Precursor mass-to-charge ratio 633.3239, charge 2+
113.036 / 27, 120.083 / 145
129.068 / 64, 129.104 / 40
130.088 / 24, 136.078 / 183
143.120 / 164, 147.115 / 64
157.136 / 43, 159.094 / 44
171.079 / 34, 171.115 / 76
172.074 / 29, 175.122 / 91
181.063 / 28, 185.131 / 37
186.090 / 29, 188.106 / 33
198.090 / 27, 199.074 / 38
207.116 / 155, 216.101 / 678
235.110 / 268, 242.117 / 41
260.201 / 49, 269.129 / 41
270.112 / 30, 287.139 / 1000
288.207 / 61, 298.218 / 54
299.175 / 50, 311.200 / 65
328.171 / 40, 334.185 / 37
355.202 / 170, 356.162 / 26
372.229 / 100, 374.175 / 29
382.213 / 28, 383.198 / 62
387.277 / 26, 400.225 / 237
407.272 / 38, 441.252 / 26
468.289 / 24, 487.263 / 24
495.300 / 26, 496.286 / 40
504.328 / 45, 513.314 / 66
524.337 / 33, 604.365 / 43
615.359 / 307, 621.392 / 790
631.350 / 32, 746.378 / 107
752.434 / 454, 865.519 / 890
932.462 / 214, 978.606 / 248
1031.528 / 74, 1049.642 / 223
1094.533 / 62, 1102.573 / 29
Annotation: y1 +K (147.115), y2 +L (260.201), y5 +QNE (631.350), y6 +D (746.378), y7 +W (932.462), y8 +V (1031.528), y9 +A (1102.573), b2 +YA (235.110), b3 +V (334.185), y1-H2O (129.104), y1-NH3 (130.088), a2 (207.116), imm(Y) (136.078), imm(W) (159.094)
Top hit: YAVWDQNELK
Confidence: 99%
Mods: none
Elemental formula: C58H84N14O18
Matched intensity: 16%
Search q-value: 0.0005
Neutral mass: 1264.633 Da
Another precursor seems to contribute: TNAILMPHVIR/2 at m/z 632.87, with y1 (175.122), b2 (216.101), b3 (287.139), y2 (288.207), y3 (387.277), b4 (400.225), b5 (513.314), y4 (524.337), y5 (621.392), y6 (752.434), y7 (865.519), y8 (978.606), y9 (1049.642)

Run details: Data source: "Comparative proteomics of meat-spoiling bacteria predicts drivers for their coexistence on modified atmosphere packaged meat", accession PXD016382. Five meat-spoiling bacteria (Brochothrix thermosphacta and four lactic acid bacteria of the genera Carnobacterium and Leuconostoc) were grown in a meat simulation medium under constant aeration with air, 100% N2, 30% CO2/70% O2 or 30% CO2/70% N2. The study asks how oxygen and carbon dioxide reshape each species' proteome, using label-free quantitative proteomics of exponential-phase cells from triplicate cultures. Sample conditions: material: bacterial cells; medium: meat simulation medium; time: exponential growth phase. The protease used was trypsin. Run on Q Exactive HF-X, fragmented with HCD.